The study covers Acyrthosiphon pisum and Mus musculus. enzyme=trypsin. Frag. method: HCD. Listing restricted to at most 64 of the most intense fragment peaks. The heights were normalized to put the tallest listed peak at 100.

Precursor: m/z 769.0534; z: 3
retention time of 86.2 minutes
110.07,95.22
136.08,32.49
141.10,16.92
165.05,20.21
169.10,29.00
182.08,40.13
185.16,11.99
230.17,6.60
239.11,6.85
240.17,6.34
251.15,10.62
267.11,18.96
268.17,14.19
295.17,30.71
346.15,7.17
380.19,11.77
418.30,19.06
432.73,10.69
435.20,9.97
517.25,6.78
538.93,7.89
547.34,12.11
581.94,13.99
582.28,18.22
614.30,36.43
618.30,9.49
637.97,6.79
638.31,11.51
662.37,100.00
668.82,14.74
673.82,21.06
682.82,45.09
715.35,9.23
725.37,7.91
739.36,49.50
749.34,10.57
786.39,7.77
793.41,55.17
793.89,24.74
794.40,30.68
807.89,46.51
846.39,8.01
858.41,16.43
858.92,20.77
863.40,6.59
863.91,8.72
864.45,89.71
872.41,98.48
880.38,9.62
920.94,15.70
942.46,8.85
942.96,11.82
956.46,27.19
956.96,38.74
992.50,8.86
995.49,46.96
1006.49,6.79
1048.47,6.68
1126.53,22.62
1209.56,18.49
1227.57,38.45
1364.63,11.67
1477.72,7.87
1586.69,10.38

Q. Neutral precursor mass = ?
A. 2304.138 Da, from (m/z − 1.00728) × 3.

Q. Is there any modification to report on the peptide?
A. Yes, it has a TMTpro tag on the N-terminus.

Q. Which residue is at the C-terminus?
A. Tyrosine, Y.

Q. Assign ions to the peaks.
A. Imm-H at 110.07 | Imm-Y at 136.08 | int. PA-28 at 141.10 | int. PA at 169.10 | y1 at 182.08 | int. TH at 239.11 | int. HL at 251.15 | int. HE at 267.11 | int. PAV at 268.17 | y2 at 295.17 | int. LHE at 380.19 | b1 at 418.30 | int. HEPA at 435.20 | int. HLHE at 517.25 | b2 at 547.34 | b3 at 662.37 | b9-18^2 at 673.82 | b9^2 at 682.82 | b10^2 at 739.36 | b4 at 793.41 | b11^2 at 807.89 | b12-18^2 at 863.40 | b12-18^2 13C at 863.91 | b5 at 864.45 | b12^2 at 872.41 | b13^2 at 920.94 | b14^2 at 956.46 | b14^2 13C at 956.96 | b6 at 995.49 | b7 at 1126.53 | b8-18 at 1209.56 | b8 at 1227.57 | b9 at 1364.63 | b10 at 1477.72

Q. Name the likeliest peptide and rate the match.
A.
1. [TMTpro]-IEDMAMMTHLHEPAVLY - very strong